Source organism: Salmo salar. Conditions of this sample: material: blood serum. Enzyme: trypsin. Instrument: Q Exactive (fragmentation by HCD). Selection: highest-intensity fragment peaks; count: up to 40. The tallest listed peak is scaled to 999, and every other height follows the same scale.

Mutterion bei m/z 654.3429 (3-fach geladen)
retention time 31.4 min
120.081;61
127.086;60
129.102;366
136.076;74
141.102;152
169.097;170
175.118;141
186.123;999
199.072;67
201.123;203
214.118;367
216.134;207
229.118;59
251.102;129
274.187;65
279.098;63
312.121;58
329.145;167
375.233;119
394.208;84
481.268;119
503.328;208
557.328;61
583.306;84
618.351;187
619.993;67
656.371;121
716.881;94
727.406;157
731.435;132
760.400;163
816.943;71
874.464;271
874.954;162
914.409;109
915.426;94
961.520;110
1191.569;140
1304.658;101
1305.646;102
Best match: NVDISKLDDTEIDKTVR
ID confidence: almost certain
Calculated monoisotopic mass: 1960.0113 Da
Explained intensity: 66%
Bonds covered: 13 of 16
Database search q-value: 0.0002
From protein: Complement factor H (LOC106595673, A0ABM3CBC1)
Position in protein: 38-54
Protein's organism: Salmo salar
Observed mass: 1960.007 Da
Residues whose order the peaks leave open: N1-V2, T10-E11
Fragment matches: 175.118 [y1]; 274.187 [y2]; 375.233 [y3]; 503.328 [y4]; 618.351 [y5]; 731.435 [y6]; 961.520 [y8]; 481.268 [y8²⁺]; 1191.569 [y10]; 1304.658 [y11]; 716.881 [y12²⁺]; 760.400 [y13²⁺]; 816.943 [y14²⁺]; 874.464 [y15²⁺]; 583.306 [y15³⁺]; 214.118 [b2]; 329.145 [b3]; 312.121 [b3-NH3]; 186.123 [a2]; 201.123 [int(IS)]; 216.134 [int(SK)]; 229.118 [int(DI)]